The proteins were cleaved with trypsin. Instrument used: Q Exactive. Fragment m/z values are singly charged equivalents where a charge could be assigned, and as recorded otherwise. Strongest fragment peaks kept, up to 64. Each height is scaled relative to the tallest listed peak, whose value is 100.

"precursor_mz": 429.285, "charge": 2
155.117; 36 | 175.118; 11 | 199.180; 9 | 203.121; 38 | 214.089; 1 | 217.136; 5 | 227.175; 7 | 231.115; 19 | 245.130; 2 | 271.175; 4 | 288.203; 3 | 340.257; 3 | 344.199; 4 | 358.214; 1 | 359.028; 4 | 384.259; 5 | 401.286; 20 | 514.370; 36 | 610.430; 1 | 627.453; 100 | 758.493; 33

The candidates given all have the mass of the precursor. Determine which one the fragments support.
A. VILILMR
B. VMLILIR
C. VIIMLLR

B, i.e. VMLILIR.

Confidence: secure
Fragment assignments: y1 175.118, int LI-CO 199.180, a2 203.121, int ML-CO 217.136, int LI 227.175, b2 231.115, int ML 245.130, y2-NH3 271.175, y2 288.203, int LIL 340.257, b3 344.199, int MLI 358.214, y3-NH3 384.259, y3 401.286, y4 514.370, y5-NH3 610.430, y5 627.453, y6 758.493